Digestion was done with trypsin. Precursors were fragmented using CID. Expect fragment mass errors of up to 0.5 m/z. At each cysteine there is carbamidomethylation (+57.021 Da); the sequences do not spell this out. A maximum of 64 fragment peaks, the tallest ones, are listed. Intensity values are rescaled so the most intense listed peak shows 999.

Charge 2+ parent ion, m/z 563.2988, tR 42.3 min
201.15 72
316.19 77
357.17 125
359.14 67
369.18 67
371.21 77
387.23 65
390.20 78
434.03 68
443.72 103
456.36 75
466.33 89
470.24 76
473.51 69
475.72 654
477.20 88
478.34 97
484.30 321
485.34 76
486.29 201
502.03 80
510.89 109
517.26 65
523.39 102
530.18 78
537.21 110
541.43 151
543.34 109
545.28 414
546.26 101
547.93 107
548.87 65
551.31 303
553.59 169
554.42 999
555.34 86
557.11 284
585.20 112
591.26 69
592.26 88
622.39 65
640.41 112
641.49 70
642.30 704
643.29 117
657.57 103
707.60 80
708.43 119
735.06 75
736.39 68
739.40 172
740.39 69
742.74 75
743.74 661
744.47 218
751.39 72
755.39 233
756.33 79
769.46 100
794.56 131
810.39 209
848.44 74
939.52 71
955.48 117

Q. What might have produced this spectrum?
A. VASLIGVEGGHS
Assignment confidence: firm

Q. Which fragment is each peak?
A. y4 (357.17); b4 (371.21); a5 (456.36); b5-18 (466.33); y10^2 (478.34); b5 (484.30); b5 13C (485.34); y5 (486.29); b11^2 (510.89); b6-18 (523.39); b6 (541.43); precursor-18^2 (554.42); y6 (585.20); b7-18 (622.39); b7 (640.41); y7 (642.30); y7 13C (643.29); b8-18 (751.39); y8 (755.39); y8 13C (756.33); b8 (769.46); y10 (955.48)